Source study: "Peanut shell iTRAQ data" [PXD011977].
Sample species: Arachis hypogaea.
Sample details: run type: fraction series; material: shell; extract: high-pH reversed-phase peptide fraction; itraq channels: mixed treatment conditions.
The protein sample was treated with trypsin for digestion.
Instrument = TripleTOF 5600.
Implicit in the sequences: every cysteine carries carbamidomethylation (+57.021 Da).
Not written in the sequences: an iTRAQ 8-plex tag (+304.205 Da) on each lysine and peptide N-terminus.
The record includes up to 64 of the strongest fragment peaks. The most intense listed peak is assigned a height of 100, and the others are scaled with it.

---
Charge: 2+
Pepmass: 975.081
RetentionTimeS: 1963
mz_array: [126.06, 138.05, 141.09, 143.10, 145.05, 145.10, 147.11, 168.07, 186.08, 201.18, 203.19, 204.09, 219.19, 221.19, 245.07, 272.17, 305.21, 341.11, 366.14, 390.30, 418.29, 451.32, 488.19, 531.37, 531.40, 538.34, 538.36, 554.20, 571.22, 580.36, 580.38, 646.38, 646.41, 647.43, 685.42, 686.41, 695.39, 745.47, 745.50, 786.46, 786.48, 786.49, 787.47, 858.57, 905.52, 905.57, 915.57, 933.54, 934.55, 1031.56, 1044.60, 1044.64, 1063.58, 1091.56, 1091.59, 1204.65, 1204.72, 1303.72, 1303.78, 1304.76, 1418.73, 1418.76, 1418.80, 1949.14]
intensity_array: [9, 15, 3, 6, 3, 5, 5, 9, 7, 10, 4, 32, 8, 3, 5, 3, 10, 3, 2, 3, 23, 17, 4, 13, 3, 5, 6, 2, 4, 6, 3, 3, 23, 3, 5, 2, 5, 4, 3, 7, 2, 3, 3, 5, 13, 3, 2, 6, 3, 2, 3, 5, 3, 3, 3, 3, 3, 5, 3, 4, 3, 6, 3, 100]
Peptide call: IIN(+0.98)VIGEPIDEK
Est. probability: 0.99
Modifications: deamidation on N3
Elemental formula: C74[13C]14H149N19[15N]2O27
Theoretical neutral mass: 1948.1342 Da
Share of listed intensity explained: 52%
Identified fragments: {"y1": 451.32, "y2": 580.36, "y3": 695.39, "y5": 905.52, "y7": 1091.59, "y8": 1204.65, "y9": 1303.72, "y10": 1418.76, "b1": 418.29, "b2": 531.37, "b3": 646.41, "b4": 745.47, "b5": 858.57, "b6": 915.57, "b7": 1044.64, "a1": 390.30, "prec": 1949.14, "whole tag": 305.21}